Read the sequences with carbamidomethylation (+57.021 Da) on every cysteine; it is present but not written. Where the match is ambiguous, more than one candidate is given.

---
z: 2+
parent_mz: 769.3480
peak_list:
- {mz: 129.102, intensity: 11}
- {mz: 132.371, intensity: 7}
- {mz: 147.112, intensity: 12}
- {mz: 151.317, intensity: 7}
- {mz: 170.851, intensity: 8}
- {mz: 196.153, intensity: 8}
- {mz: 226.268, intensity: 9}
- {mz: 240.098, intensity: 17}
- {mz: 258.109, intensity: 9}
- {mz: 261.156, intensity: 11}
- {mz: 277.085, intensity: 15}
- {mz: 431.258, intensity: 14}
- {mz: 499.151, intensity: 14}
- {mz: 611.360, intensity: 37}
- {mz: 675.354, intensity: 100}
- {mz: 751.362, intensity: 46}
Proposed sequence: EQEM(ox)ESLPM(ox)GLNK
Probability correct: 0.90
Could also be: none
Error: +0.9 ppm
Share of listed intensity explained: 58%
Bonds covered: 5 of 12
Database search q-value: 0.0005
Annotation: 147.112 y1; 261.156 y2; 431.258 y4; 675.354 y6; 258.109 b2; 129.102 y1-H2O; 240.098 b2-H2O; 277.085 int EM(ox)

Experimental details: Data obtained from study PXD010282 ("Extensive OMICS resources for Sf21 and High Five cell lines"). Species listed for the study: Spodoptera frugiperda and Trichoplusia ni. Experimental condition: strain: High Five; material: cells; extract: tryptic peptides, high pH reversed-phase prefractionated; method: MaxQuant Andromeda peak list, HCD FTMS. Enzyme: trypsin. The peak lists were processed by MaxQuant, which moves fragments of known charge to their 1+ m/z.